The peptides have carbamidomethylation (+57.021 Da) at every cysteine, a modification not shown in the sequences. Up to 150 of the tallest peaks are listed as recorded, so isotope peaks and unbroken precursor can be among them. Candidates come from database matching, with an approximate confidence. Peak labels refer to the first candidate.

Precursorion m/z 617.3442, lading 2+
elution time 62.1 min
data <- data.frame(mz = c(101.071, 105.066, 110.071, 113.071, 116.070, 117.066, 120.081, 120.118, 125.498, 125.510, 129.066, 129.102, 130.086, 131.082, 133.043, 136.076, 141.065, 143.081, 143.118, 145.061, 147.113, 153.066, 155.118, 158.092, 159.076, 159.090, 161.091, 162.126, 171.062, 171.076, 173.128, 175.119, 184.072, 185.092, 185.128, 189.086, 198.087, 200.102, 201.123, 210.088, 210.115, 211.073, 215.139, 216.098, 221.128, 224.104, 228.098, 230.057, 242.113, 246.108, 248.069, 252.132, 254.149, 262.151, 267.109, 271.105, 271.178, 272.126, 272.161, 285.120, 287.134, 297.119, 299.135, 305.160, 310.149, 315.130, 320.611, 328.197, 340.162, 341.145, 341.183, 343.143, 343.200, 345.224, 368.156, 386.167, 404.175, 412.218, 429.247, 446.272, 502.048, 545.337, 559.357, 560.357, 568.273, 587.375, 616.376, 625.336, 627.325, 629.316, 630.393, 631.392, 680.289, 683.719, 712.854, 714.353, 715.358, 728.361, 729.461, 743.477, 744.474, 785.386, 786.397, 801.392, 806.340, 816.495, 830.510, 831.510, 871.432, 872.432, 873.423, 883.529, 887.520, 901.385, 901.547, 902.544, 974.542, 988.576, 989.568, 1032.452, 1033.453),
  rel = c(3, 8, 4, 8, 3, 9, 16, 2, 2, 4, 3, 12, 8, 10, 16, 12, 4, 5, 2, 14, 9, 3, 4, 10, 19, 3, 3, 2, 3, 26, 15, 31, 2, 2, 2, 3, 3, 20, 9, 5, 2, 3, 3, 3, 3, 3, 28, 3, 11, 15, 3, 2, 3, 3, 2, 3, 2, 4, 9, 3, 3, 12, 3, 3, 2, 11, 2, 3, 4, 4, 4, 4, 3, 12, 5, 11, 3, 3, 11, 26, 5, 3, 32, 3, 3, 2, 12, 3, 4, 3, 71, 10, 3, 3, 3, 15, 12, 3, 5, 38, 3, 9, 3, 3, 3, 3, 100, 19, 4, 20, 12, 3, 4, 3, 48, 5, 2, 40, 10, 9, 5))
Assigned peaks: nothing assigned
Best match: unassigned
Precursor neutral mass: 1232.674 Da

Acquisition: Species in the dataset: Mycobacterium tuberculosis and Homo sapiens. Sample details: extract: FASP tryptic digest. Enzyme: trypsin. Spectra were acquired by HCD fragmentation; the instrument was Q Exactive.